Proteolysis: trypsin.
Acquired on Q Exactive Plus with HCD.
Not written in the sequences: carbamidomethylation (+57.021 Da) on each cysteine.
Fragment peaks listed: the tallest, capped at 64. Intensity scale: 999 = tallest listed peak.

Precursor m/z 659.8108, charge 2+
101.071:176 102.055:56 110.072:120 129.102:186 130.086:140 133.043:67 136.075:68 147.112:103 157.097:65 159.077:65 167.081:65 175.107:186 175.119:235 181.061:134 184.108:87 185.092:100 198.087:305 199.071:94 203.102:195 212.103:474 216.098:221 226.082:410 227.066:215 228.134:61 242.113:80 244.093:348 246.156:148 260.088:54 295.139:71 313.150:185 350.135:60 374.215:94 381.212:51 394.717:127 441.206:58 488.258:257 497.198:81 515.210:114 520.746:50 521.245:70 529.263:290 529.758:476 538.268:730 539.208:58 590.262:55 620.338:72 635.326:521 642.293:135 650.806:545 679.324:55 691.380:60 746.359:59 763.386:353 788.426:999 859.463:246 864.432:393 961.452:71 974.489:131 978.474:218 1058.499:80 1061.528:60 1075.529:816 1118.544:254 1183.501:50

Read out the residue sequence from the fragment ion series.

Since the precursor at m/z 659.8108 has charge 2+, its neutral mass is 1317.607 Da.

y ions in order from the C-terminus, measured from water plus a proton (19.018):
y1 175.119: +156.101 = R
y2 246.156: +71.037 = A
y3 374.215: +128.059 = Q
y4 488.258: +114.043 = N
y5 635.326: +147.068 = F
y6 763.386: +128.060 = Q
y7 864.432: +101.046 = T
y8 978.474: +114.042 = N
y9 1075.529: +97.055 = P
Remaining mass between the last y ion and MH+: 243.09 = possibly D + Q, or E + N, or G + W

Partial sequence: <gap 243.09>PNTQFNQAR.

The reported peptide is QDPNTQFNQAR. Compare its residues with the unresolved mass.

QD weighs 243.086, for the gap of 243.09.
The whole peptide comes to 1317.606 Da, against 1317.607 measured.

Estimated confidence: 99%
Identified fragments: {"y9+": 1075.529, "y9++": 538.268, "precursor-H2O++": 650.806, "y5+": 635.326, "y9-NH3++": 529.758, "int(PN)": 212.103, "b2-H2O+": 226.082, "y7+": 864.432, "y6+": 763.386, "b2+": 244.093, "y9-H2O++": 529.263, "y4+": 488.258, "y1+": 175.119, "a2+": 216.098, "y8+": 978.474, "b2-NH3+": 227.066, "a3+": 313.150, "a1+": 101.071, "y2+": 246.156, "y3+": 374.215, "int(PN-CO)": 184.108, "y9-NH3+": 1058.499, "y8-NH3+": 961.452, "y6-NH3+": 746.359, "b5-NH3+": 539.208, "int(PNTQ)": 441.206}